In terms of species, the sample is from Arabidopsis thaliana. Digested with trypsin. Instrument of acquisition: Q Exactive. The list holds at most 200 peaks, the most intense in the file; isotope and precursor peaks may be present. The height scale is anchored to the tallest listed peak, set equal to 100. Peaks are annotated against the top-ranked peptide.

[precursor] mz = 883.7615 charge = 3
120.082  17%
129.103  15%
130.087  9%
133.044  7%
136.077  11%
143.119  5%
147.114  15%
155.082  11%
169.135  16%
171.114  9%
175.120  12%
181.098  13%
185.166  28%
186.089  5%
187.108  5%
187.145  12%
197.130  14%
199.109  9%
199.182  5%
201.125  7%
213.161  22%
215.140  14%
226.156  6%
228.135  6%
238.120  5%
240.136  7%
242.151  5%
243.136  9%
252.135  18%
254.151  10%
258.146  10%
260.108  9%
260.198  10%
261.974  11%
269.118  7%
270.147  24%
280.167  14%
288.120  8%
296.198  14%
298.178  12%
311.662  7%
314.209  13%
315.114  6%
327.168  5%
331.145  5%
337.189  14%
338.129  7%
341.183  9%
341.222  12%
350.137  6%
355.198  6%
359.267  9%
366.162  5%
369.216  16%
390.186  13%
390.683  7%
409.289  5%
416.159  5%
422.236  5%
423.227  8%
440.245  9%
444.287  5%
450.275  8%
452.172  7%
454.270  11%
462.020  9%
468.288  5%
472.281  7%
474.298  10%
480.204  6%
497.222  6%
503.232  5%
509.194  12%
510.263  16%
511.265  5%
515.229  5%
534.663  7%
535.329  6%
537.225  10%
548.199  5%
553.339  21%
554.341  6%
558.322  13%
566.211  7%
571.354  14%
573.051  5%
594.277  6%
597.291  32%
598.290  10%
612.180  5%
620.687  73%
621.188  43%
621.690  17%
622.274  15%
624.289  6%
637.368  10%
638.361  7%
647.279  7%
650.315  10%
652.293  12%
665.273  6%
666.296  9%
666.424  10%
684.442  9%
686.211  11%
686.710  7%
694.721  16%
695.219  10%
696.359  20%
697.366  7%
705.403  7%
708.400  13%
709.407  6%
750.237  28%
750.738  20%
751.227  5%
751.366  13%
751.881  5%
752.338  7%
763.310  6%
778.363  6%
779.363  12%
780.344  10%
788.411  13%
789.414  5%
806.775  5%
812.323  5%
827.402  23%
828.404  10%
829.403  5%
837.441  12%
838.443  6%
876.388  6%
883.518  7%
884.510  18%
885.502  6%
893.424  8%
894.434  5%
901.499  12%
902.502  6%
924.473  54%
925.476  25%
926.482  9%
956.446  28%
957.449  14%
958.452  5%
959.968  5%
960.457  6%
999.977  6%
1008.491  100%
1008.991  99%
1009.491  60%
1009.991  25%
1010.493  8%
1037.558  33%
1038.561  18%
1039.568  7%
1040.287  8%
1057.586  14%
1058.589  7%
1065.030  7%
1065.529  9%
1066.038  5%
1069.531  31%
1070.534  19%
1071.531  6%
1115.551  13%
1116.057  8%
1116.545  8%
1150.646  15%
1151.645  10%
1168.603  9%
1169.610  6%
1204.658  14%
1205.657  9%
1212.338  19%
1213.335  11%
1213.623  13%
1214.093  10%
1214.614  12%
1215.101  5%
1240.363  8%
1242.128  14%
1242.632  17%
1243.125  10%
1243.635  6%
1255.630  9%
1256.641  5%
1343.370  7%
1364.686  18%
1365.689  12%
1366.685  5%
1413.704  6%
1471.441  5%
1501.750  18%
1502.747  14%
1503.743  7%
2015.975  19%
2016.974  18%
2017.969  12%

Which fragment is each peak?
147.114 y1 +K, 423.227 y3 +FE, 510.263 y4 +S, 597.291 y5 +S, 696.359 y6 +V, 827.402 y7 +M, 956.446 y8 +E, 1069.531 y9 +L, 1168.603 y10 +V, 1255.630 y11 +S, 1413.704 y13 +GT, 171.114 b2 +IG, 331.145 b3 +C(+57.02), 503.232 b5 +TA, 666.296 b6 +Y, 780.344 b7 +N, 893.424 b8 +L, 129.103 y1-H2O, 130.087 y1-NH3, 258.146 y2-H2O, 1065.030 y20-H2O++, 763.310 b7-NH3, 143.119 a2, 120.082 imm. F, 133.044 imm. C(cam), 136.077 imm. Y, 511.265 y4 iso1, 598.290 y5 iso1, 697.366 y6 iso1, 828.404 y7 iso1, 829.403 y7 iso2, 894.434 b8 iso1, 957.449 y8 iso1, 958.452 y8 iso2, 1065.529 y20-H2O++ iso1, 1066.038 y20-H2O++ iso2, 1070.534 y9 iso1, 1071.531 y9 iso2, 1169.610 y10 iso1, 1256.641 y11 iso1

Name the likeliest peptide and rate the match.
IGC(+57.02)TAYNLGTGQGTSVLEMVSSFEK, confident, 99%

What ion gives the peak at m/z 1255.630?
m/z 1255.630, ion y11, the last 11 residues (SVLEMVSSFEK), charge 1+.

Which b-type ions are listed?
b2, b3, b5, b6, b7 and b8.